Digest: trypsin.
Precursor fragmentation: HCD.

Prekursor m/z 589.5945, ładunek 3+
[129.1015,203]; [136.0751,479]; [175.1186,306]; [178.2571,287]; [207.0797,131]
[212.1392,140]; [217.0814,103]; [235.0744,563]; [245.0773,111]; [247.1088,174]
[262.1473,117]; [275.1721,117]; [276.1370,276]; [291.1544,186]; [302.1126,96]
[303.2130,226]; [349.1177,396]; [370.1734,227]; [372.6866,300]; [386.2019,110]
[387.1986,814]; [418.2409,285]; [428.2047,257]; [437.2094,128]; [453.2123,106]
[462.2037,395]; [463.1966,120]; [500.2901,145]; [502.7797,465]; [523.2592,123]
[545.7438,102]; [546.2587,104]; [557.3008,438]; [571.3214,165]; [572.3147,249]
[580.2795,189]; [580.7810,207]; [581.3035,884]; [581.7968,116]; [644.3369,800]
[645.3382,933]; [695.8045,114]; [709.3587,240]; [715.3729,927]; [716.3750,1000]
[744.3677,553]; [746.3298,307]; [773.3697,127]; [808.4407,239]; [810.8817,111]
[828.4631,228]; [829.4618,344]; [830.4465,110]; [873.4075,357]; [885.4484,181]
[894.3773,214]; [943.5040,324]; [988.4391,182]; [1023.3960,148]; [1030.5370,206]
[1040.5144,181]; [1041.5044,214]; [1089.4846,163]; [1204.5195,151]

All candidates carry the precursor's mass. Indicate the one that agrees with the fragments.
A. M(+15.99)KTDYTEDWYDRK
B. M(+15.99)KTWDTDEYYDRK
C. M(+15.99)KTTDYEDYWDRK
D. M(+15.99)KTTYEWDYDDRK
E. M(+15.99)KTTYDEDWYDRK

M(+15.99)KTWDTDEYYDRK, option B.

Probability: 99%
Interpreted peaks: {"y1-18": 129.10, "Imm-Y": 136.08, "b2-64": 212.14, "b2": 276.14, "y4^2": 291.15, "y2": 303.21, "y5^2": 372.69, "y3": 418.24, "y6-18^2": 428.20, "y6^2": 437.21, "y4": 581.30, "y10^2": 695.80, "y5": 744.37, "y11^2": 746.33, "y6": 873.41, "b7": 894.38, "y7": 988.44, "b8": 1023.40, "y8": 1089.48, "y9": 1204.52}